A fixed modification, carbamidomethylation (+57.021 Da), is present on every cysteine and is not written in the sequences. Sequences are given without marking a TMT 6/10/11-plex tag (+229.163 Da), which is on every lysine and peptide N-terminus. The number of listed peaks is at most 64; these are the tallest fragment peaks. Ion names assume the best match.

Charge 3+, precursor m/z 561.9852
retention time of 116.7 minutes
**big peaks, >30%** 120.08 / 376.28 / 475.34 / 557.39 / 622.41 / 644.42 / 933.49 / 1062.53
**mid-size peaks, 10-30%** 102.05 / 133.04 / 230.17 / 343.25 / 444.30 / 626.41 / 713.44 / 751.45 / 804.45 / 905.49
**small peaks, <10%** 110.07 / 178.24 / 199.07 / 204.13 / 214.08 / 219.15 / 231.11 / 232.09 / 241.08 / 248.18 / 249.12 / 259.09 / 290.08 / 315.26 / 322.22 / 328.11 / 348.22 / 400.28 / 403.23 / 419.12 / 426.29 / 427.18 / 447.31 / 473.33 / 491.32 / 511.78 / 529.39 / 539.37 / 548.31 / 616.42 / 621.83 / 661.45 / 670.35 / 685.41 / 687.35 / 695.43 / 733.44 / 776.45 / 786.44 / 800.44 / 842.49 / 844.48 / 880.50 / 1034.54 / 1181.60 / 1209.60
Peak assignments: y_1 = 376.28, y_2 = 475.34, y_3 = 622.41, y_4 = 751.45, y_5 = 880.50, b_1 = 343.25, b_2 = 444.30, b_3 = 557.39, b_4 = 644.42, b_5 = 804.45, b_6 = 933.49, b_7 = 1062.53, b_8 = 1209.60, y_4-H2O = 733.44, b_2-H2O = 426.29, b_3-H2O = 539.37, b_4-H2O = 626.41, b_5-H2O = 786.44, a_1 = 315.26, a_3 = 529.39, a_4 = 616.42, a_5 = 776.45, a_6 = 905.49, a_7 = 1034.54, a_8 = 1181.60, internal-EE-H2O = 241.08, internal-EE = 259.09, internal-CE = 290.08, internal-CEE = 419.12, imm E = 102.05, imm F = 120.08, imm C(cam) = 133.04, tag ion = 230.17
Leading candidate: LTLSCEEFVK
Certainty: 99%
PTMs: only the fixed ones
Matched intensity: 83%
Bonds covered: 9 of 9
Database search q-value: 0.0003
Protein match: Metallo-beta-lactamase domain-containing protein (ETHE1, A0ABI7Z1N7)
Organism: Felis catus

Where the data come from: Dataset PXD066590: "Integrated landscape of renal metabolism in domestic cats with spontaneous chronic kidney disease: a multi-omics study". Material from Felis catus was analysed. Experimental condition: material: kidney medulla. Enzyme used for proteolysis: trypsin. For these measurements the instrument was Orbitrap Fusion Lumos.